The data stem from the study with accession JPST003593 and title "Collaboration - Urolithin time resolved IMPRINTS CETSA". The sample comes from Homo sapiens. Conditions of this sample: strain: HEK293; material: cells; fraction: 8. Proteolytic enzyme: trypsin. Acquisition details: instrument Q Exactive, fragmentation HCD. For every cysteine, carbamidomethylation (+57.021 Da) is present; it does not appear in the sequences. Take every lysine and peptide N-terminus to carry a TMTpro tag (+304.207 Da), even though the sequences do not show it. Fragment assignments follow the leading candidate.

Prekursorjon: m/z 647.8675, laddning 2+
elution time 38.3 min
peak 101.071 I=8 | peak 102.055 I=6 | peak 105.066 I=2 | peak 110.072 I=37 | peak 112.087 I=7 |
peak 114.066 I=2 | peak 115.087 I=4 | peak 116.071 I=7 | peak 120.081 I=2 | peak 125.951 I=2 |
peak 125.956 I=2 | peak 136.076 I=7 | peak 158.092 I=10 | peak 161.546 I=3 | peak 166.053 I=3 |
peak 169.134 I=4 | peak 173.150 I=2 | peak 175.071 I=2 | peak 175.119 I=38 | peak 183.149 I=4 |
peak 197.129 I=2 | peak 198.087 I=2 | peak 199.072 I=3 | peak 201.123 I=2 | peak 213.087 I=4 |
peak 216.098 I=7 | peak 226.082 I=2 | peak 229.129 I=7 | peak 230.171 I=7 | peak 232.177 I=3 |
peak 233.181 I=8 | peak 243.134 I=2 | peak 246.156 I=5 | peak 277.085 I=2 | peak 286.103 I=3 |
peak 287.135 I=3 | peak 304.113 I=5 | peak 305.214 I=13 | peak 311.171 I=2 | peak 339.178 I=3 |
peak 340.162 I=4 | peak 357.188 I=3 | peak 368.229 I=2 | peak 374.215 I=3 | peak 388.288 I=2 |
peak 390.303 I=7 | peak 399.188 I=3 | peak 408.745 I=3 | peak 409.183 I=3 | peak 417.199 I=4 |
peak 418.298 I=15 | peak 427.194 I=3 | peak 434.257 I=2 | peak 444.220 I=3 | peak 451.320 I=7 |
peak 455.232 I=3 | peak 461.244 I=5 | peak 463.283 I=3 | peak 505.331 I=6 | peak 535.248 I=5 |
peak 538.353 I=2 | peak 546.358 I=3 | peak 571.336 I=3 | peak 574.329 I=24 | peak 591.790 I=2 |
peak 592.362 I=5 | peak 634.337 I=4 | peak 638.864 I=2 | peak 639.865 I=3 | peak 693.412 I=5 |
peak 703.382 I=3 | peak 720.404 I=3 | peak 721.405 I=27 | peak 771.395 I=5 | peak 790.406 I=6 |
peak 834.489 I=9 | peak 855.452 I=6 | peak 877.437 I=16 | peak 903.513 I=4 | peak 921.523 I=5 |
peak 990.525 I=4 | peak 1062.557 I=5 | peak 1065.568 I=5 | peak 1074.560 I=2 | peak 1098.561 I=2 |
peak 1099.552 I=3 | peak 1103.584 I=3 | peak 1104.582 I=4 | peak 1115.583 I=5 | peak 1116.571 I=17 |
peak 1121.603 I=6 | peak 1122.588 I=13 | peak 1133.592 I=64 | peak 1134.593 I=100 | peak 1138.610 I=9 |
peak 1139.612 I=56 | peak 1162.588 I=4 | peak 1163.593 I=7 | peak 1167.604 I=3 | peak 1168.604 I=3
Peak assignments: y1 +R 175.119; y2 +A 246.156; y3 +Q 374.215; y4 +S 461.244; y5 +L 574.329; y7 +SE 790.406; y8 +S 877.437; b1 +L 418.298; b2 +S 505.331; b3 +S 592.362; b4 +E 721.405; b5 +L 834.489; b6 +S 921.523; y1-17 158.092; y2-17 229.129; y3-17 357.188; y4-17 444.220; b6-18 903.513; b8-17 1103.584; a1 390.303; a4 693.412; parent-18^2 638.864; int SSE-18 286.103; int SQA 287.135; int SSE 304.113; int SSEL 417.199; imm(Q) 101.071; imm(E) 102.055; imm(R-17) 112.087; whole tag 305.214
Candidate: LSSELSQAR
Confidence: 0.99
Protein match: Ezrin (EZR, P15311); Protein positions: 534-542; Measured neutral mass: 1293.720 Da; Residues whose order the peaks leave open: none